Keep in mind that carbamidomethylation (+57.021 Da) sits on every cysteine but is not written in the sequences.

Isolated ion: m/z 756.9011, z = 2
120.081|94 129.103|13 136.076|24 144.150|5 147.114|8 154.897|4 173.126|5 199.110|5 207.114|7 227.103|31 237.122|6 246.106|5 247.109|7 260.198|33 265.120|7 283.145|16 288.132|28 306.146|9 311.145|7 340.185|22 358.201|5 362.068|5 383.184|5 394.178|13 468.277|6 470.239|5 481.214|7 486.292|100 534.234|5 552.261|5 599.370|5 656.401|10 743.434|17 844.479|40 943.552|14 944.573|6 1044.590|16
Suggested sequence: ASFYTVTSGLPELK
ID confidence: confident
PTMs: none
Molecular formula: C70H109N15O22
Theoretical neutral mass: 1511.7872 Da
Precursor mass error: +0.3 ppm
Source protein: Aminotransferase (aspC, A0A0H2ZNI6)
Protein positions: 61-74
Observed mass: 1511.788 Da
Peak assignments: 120.081 imm. F, 129.103 y1-H2O+, 136.076 imm. Y, 147.114 y1+, 199.110 int PE-CO, 227.103 int PE, 237.122 int YT-CO, 247.109 int YT-H2O, 260.198 y2+, 265.120 int YT, 288.132 b3-H2O+, 306.146 b3+, 340.185 int LPE, 468.277 y4-H2O+, 486.292 y4+, 599.370 y5+, 656.401 y6+, 743.434 y7+, 844.479 y8+, 943.552 y9+, 1044.590 y10+

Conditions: Organisms in this study: Streptococcus pneumoniae TIGR4 and Streptococcus pneumoniae D39. Sample details: strain: D39; genotype: wild type; material: cell lysate; extract: size-exclusion fractions 4-5, >10 kDa, SDS-PAGE band. enzyme=trypsin. The data come from Q Exactive HF.